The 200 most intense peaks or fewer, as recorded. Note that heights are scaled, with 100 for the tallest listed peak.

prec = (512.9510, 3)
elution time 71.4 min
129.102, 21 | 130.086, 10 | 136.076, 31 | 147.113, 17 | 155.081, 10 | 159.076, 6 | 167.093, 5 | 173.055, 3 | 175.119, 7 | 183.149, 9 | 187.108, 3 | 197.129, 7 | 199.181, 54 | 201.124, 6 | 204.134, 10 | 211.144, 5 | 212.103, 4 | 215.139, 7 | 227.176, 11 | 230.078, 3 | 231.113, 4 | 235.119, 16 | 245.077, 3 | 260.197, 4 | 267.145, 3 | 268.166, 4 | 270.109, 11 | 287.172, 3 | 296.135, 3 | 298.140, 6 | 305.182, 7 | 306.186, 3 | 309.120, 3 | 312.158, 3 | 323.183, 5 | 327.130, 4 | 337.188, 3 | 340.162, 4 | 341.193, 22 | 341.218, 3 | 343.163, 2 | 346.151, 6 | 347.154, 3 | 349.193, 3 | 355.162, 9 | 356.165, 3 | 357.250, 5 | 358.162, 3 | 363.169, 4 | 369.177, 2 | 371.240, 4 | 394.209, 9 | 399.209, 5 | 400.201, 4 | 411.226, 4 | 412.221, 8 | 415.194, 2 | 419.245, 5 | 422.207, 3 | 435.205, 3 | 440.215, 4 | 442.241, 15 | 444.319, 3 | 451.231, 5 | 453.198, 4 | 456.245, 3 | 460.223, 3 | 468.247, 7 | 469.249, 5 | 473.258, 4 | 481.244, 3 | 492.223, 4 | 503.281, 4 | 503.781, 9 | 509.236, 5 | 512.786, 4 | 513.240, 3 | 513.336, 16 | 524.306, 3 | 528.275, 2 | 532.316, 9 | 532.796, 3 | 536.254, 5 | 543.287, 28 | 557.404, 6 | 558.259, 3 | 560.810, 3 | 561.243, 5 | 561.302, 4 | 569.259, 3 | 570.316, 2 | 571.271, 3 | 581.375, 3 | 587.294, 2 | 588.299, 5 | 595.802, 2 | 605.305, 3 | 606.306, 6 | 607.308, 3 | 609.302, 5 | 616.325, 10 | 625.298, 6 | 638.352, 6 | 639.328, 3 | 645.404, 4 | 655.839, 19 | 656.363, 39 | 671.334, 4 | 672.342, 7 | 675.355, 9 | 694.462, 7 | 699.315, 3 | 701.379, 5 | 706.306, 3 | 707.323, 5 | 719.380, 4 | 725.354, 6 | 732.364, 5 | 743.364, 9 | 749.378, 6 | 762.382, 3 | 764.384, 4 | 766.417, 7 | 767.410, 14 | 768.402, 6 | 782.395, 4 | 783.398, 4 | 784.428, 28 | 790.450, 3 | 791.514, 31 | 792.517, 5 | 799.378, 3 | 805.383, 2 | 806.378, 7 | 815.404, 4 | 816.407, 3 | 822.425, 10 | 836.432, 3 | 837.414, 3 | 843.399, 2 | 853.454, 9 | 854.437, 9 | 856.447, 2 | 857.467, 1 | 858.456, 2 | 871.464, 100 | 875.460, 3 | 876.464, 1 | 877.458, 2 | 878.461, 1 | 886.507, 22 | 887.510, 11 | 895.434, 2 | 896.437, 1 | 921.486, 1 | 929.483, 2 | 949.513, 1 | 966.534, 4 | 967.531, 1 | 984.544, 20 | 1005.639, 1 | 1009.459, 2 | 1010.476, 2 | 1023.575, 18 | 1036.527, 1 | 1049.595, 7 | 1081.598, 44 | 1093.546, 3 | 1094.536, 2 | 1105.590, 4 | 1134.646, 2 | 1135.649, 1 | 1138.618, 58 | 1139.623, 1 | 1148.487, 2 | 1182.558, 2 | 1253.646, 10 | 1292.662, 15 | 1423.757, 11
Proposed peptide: LLGDGPLSQLTTH[Carbamidomethyl]K
Confidence: 0.75
Runners-up: another sequence or form 0.25
Measured neutral mass: 1535.831 Da
Assignments:
y1-H2O: 129.102
y1-NH3: 130.086
y1: 147.113
int GP: 155.081
int GD: 173.055
int PL-CO: 183.149
int LT-H2O: 197.129
a2: 199.181
int LS: 201.124
int PL: 211.144
int LT: 215.139
b2: 227.176
int GDG: 230.078
int GPL: 268.166
int DGP: 270.109
int TH[Carbamidomethyl]: 296.135
y2-H2O: 323.183
int GDGP: 327.130
y2: 341.193
int LGDG: 343.163
y3: 442.241
b5: 456.245
y4: 543.287
y10-H2O^2: 560.810
y10-NH3^2: 561.302
y12^2: 655.839
y6-H2O: 766.417
y6-NH3: 767.410
y6: 784.428
y7-H2O: 853.454
y7-NH3: 854.437
y7: 871.464
y8-H2O: 966.534
y8-H2O 13C: 967.531
y8: 984.544
y9: 1081.598
y10: 1138.618
y10 13C: 1139.623
y11: 1253.646
y12-H2O: 1292.662
y13: 1423.757

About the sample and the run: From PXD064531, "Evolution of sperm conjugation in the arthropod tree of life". Recorded for this sample: organism: Cuerna striata; material: spermatostyles (pooled from several males); extract: SDS-PAGE gel slice, in-gel tryptic digest; fraction: gel slice 3. The enzyme used for digestion was trypsin. Spectra from Orbitrap Fusion Lumos.